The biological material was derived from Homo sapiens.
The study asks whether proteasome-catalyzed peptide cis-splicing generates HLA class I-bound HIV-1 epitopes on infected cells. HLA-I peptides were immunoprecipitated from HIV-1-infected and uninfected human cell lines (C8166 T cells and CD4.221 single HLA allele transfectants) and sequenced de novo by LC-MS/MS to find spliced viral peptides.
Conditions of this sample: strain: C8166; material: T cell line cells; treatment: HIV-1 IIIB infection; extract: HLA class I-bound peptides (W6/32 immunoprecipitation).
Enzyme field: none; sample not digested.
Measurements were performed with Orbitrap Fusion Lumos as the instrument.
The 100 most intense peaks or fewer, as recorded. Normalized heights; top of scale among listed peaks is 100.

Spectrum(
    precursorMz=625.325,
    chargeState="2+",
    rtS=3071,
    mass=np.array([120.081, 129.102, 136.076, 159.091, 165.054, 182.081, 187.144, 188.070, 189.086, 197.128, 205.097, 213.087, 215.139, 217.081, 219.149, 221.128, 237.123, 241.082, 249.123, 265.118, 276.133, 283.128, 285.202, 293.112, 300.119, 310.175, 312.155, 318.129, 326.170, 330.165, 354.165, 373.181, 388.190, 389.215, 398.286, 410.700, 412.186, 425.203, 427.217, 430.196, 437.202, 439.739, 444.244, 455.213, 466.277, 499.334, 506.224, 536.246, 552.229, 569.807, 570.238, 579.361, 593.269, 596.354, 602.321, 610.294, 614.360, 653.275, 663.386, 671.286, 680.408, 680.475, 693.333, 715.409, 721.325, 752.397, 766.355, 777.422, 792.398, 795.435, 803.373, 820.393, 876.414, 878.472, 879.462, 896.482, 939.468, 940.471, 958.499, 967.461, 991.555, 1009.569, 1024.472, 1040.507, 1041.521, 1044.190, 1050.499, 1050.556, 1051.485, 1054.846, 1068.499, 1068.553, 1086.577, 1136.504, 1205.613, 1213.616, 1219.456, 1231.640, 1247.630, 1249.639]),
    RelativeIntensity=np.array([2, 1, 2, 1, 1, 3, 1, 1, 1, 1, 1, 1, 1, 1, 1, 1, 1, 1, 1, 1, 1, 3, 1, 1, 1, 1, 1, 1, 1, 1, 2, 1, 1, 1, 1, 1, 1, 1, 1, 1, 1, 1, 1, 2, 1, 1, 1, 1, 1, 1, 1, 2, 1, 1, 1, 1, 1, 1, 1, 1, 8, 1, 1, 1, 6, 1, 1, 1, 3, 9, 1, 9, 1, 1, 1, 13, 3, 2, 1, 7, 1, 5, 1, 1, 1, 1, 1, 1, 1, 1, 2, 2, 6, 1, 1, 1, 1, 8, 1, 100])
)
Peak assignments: 182.08 y1 +Y, 310.18 y2 +K, 466.28 y3 +R, 579.36 y4 +L, 680.41 y5 +T, 795.44 y6 +D, 896.48 y7 +T, 1009.57 y8 +L, 569.81 y9++ +E, 241.08 b2 +(-17.03)-QE, 354.17 b3 +L, 455.21 b4 +T, 570.24 b5 +D, 671.29 b6 +T, 663.39 y5-NH3, 777.42 y6-H2O, 389.22 y6-H2O++, 878.47 y7-H2O, 879.46 y7-NH3, 439.74 y7-H2O++, 991.56 y8-H2O, 437.20 b4-H2O, 552.23 b5-H2O, 653.28 b6-H2O, 766.36 b7-H2O, 1050.56 b9-H2O, 213.09 a2, 326.17 a3, 427.22 a4, 1249.64 parent, 300.12 TDT-H2O internal, 312.16 LTD-H2O internal, 318.13 TDT internal, 330.17 LTD internal, 398.29 LRK internal, 499.33 TLRK internal, 136.08 imm. Y
ID: (-17.03)-QELTDTLRKY
Est. probability: 99%
Next best: none in contention
Molecular formula: C55H88N14O19; Theoretical neutral mass: 1248.6350 Da; Cleavages seen: 9 of 9; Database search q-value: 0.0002; Protein: Methylcytosine dioxygenase TET3 (TET3, O43151); Residues: 941-950; Taxon: Homo sapiens; Order taken from the database: none